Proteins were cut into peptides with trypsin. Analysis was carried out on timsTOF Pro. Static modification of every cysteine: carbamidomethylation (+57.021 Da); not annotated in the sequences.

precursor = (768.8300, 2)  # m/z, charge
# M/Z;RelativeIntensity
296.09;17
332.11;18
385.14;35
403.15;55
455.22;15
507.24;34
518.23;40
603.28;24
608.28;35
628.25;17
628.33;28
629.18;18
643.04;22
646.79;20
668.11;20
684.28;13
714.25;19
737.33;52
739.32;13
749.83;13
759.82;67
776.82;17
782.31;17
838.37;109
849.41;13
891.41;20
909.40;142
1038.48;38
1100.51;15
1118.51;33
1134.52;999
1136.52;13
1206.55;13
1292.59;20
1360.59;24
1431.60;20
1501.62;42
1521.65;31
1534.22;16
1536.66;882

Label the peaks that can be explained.
y5 at 507.24, y6 at 608.28, y7 at 737.33, y8 at 838.37, y9 at 909.40, y11 at 1134.52, y12++ at 603.28, y13 at 1292.59, y13++ at 646.79, b3 at 332.11, b4 at 403.15, b6 at 628.25, y9-H2O at 891.41, b4-H2O at 385.14, b8-H2O at 782.31, p-H2O++ at 759.82, p at 1536.66

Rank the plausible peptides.
EDSAPQATETESSGK, confident, 99%

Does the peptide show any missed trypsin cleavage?
None were missed.

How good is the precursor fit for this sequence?
The error is -8.6 ppm, given a calculated m/z of 768.8366.

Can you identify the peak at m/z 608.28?
For m/z 608.28, the assignment is y6: the last 6 residues (TESSGK), charge 1+.

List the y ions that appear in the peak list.
y5, y6, y7, y8, y9, y11, y12 and y13.